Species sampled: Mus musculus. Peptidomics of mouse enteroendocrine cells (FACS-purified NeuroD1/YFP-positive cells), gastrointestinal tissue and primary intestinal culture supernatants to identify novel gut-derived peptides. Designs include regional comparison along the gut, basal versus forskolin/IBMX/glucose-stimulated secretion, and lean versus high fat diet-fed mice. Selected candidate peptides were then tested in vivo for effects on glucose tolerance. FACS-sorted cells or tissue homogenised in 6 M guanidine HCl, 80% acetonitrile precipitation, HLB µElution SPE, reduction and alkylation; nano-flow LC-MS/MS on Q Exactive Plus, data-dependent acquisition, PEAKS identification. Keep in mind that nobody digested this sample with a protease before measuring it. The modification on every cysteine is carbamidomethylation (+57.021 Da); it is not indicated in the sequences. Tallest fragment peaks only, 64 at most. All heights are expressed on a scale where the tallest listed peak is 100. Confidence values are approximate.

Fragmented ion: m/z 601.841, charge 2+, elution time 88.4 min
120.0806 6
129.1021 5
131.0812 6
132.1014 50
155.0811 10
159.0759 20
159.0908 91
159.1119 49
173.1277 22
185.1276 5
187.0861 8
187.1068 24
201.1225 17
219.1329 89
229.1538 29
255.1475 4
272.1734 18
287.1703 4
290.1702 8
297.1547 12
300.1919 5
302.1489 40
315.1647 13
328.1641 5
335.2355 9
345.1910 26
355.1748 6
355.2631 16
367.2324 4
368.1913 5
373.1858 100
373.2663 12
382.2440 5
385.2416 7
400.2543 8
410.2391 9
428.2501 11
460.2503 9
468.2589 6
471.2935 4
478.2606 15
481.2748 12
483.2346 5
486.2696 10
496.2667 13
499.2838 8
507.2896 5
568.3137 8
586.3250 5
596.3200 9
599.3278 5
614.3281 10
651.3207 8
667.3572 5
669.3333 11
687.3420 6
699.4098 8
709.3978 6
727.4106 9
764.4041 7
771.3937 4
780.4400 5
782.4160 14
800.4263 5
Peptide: SVWIGGSILASL
Probability: 0.99
Calculated monoisotopic mass: 1201.6707 Da | Explained intensity: 58% | Bonds covered: 8 of 11 | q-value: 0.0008 | Order not fixed by the main ion series: S1-V2, G5-S7
Labelled peaks:
internal-AS-CO: 131.08
y1: 132.10
internal-AS: 159.08
imm(W): 159.09
a2: 159.11
internal-LA: 185.13
b2: 187.11
y2-H2O: 201.12
y2: 219.13
y3: 290.17
internal-IGGS: 315.16
a3: 345.19
b3-H2O: 355.17
b3: 373.19
y4-H2O: 385.24
b4-H2O: 468.26
b4: 486.27
b7-H2O: 669.33
b7: 687.34
b8-H2O: 782.42
b8: 800.43